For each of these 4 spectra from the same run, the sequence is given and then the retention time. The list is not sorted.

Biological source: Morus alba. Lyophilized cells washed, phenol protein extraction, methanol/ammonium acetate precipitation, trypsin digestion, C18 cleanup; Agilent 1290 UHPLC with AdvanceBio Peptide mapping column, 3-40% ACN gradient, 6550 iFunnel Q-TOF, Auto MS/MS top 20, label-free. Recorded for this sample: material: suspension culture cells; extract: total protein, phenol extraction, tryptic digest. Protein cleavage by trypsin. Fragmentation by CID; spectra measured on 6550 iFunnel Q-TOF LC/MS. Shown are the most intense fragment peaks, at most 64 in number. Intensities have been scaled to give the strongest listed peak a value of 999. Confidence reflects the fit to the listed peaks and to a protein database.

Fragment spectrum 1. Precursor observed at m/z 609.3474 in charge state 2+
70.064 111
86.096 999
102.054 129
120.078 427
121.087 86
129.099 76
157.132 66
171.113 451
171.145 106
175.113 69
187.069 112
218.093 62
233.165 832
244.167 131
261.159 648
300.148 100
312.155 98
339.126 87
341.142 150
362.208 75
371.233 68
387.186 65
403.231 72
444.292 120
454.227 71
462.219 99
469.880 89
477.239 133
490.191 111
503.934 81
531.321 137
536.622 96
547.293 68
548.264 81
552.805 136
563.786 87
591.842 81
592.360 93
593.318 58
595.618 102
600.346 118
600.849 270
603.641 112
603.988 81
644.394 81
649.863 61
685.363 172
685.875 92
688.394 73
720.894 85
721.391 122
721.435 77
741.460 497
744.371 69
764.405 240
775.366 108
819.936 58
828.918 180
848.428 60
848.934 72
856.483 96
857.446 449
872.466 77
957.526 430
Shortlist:
1) IFTDPISGIVR (0.99)
Interpreted peaks:
70.064 111 imm P
86.096 999 imm L/I
102.054 129 unknown
120.078 427 imm F
121.087 86 unknown
129.099 76 unknown
157.132 66 unknown
171.113 451 internal GI
171.145 106 unknown
175.113 69 unknown
187.069 112 unknown
218.093 62 unknown
233.165 832 a2
244.167 131 unknown
261.159 648 b2
300.148 100 unknown
312.155 98 unknown
339.126 87 unknown
341.142 150 unknown
362.208 75 b3
371.233 68 y7 2+
387.186 65 unknown
403.231 72 unknown
444.292 120 y4
454.227 71 unknown
462.219 99 unknown
469.880 89 unknown
477.239 133 b4
490.191 111 unknown
503.934 81 unknown
531.321 137 y5
536.622 96 unknown
547.293 68 unknown
548.264 81 unknown
552.805 136 y10 2+
563.786 87 unknown
591.842 81 unknown
592.360 93 unknown
593.318 58 unknown
595.618 102 unknown
600.346 118 precursor-H2O 2+
600.849 270 unknown
603.641 112 unknown
603.988 81 unknown
644.394 81 unknown
649.863 61 unknown
685.363 172 unknown
685.875 92 unknown
688.394 73 unknown
720.894 85 unknown
721.391 122 unknown
721.435 77 unknown
741.460 497 y7
744.371 69 unknown
764.405 240 unknown
775.366 108 unknown
819.936 58 unknown
828.918 180 unknown
848.428 60 unknown
848.934 72 unknown
856.483 96 y8
857.446 449 unknown
872.466 77 unknown
957.526 430 y9
Retention time: 75.3 min

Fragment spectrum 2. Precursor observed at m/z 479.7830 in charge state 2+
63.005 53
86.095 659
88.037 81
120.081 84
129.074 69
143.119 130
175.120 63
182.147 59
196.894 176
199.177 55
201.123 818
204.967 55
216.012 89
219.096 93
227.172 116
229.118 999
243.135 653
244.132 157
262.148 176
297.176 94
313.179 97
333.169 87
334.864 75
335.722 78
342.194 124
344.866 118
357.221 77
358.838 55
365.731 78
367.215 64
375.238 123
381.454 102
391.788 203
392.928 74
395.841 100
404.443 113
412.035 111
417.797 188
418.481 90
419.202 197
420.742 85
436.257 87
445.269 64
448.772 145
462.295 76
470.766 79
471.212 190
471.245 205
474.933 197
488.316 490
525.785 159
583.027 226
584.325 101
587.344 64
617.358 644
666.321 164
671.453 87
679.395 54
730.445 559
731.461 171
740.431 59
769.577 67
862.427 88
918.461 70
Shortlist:
1) DLLELLSR (0.99)
Interpreted peaks:
63.005 53 unknown
86.095 659 imm L/I
88.037 81 unknown
120.081 84 unknown
129.074 69 unknown
143.119 130 unknown
175.120 63 y1
182.147 59 unknown
196.894 176 unknown
199.177 55 unknown
201.123 818 a2
204.967 55 unknown
216.012 89 unknown
219.096 93 unknown
227.172 116 unknown
229.118 999 b2
243.135 653 internal LE
244.132 157 unknown
262.148 176 y2
297.176 94 unknown
313.179 97 unknown
333.169 87 unknown
334.864 75 unknown
335.722 78 unknown
342.194 124 unknown
344.866 118 unknown
357.221 77 y3-H2O
358.838 55 unknown
365.731 78 y6 2+
367.215 64 unknown
375.238 123 y3
381.454 102 unknown
391.788 203 unknown
392.928 74 unknown
395.841 100 unknown
404.443 113 unknown
412.035 111 unknown
417.797 188 unknown
418.481 90 unknown
419.202 197 unknown
420.742 85 unknown
436.257 87 unknown
445.269 64 unknown
448.772 145 unknown
462.295 76 unknown
470.766 79 unknown
471.212 190 unknown
471.245 205 b4
474.933 197 unknown
488.316 490 y4
525.785 159 unknown
583.027 226 unknown
584.325 101 b5
587.344 64 unknown
617.358 644 y5
666.321 164 unknown
671.453 87 unknown
679.395 54 b6-H2O
730.445 559 y6
731.461 171 unknown
740.431 59 unknown
769.577 67 unknown
862.427 88 unknown
918.461 70 unknown
Retention time: 85.8 min

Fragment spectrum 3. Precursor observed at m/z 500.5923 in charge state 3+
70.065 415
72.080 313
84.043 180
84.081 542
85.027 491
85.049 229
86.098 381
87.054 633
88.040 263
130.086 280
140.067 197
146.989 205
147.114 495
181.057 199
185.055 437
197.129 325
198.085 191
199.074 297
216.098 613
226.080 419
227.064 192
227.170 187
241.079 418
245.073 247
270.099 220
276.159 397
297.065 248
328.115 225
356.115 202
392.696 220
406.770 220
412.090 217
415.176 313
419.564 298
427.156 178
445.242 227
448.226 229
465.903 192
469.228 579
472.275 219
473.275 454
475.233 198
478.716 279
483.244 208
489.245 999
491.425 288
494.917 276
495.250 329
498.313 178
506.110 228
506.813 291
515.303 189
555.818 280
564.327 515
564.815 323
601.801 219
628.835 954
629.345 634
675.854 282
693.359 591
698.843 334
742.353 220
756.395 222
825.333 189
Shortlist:
1) NEEDEAVIKPVEK (0.99)
Interpreted peaks:
70.065 415 imm P
72.080 313 imm V
84.043 180 unknown
84.081 542 imm K-NH3
85.027 491 unknown
85.049 229 unknown
86.098 381 imm L/I
87.054 633 a1
88.040 263 imm D
130.086 280 y1-NH3
140.067 197 unknown
146.989 205 unknown
147.114 495 y1
181.057 199 unknown
185.055 437 unknown
197.129 325 unknown
198.085 191 unknown
199.074 297 unknown
216.098 613 a2
226.080 419 b2-H2O
227.064 192 b2-NH3
227.170 187 unknown
241.079 418 unknown
245.073 247 unknown
270.099 220 unknown
276.159 397 y2
297.065 248 unknown
328.115 225 unknown
356.115 202 b3-NH3
392.696 220 unknown
406.770 220 y7 2+
412.090 217 unknown
415.176 313 unknown
419.564 298 y11 3+
427.156 178 unknown
445.242 227 unknown
448.226 229 unknown
465.903 192 unknown
469.228 579 unknown
472.275 219 y4
473.275 454 unknown
475.233 198 unknown
478.716 279 unknown
483.244 208 unknown
489.245 999 unknown
491.425 288 unknown
494.917 276 precursor-NH3 3+
495.250 329 precursor-NH3 3+ isotope
498.313 178 unknown
506.110 228 unknown
506.813 291 y9 2+
515.303 189 unknown
555.818 280 y10-NH3 2+
564.327 515 y10 2+
564.815 323 unknown
601.801 219 unknown
628.835 954 y11 2+
629.345 634 unknown
675.854 282 unknown
693.359 591 y12 2+
698.843 334 unknown
742.353 220 unknown
756.395 222 unknown
825.333 189 unknown
Retention time: 31.1 min

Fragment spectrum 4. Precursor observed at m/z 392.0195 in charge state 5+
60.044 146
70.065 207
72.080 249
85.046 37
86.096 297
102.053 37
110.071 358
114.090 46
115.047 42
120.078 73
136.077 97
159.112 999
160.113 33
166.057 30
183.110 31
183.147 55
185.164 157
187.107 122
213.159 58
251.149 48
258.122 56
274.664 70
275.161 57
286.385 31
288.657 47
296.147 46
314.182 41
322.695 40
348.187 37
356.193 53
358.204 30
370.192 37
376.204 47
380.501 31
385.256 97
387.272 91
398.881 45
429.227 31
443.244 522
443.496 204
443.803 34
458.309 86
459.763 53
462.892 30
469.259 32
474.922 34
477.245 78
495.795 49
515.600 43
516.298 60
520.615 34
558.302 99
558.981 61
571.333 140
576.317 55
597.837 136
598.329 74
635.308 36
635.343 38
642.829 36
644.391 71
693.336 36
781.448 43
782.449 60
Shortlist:
1) SVPLHEVYLHHWALVR (0.99)
Interpreted peaks:
60.044 146 a1
70.065 207 imm P
72.080 249 imm V
85.046 37 unknown
86.096 297 imm L/I
102.053 37 unknown
110.071 358 imm H
114.090 46 unknown
115.047 42 unknown
120.078 73 unknown
136.077 97 imm Y
159.112 999 a2
160.113 33 unknown
166.057 30 unknown
183.110 31 unknown
183.147 55 unknown
185.164 157 internal LV-CO
187.107 122 b2
213.159 58 internal LV
251.149 48 internal LH
258.122 56 internal WA
274.664 70 unknown
275.161 57 unknown
286.385 31 unknown
288.657 47 unknown
296.147 46 unknown
314.182 41 y5-NH3 2+
322.695 40 y5 2+
348.187 37 unknown
356.193 53 unknown
358.204 30 unknown
370.192 37 unknown
376.204 47 unknown
380.501 31 unknown
385.256 97 unknown
387.272 91 y3
398.881 45 unknown
429.227 31 unknown
443.244 522 unknown
443.496 204 unknown
443.803 34 unknown
458.309 86 y4
459.763 53 y7 2+
462.892 30 unknown
469.259 32 unknown
474.922 34 y11 3+
477.245 78 internal PLHE
495.795 49 unknown
515.600 43 unknown
516.298 60 y8 2+
520.615 34 y12 3+
558.302 99 y13 3+
558.981 61 unknown
571.333 140 unknown
576.317 55 internal PLHEV
597.837 136 y9 2+
598.329 74 unknown
635.308 36 unknown
635.343 38 unknown
642.829 36 unknown
644.391 71 y5
693.336 36 unknown
781.448 43 y6
782.449 60 unknown
Retention time: 64.7 min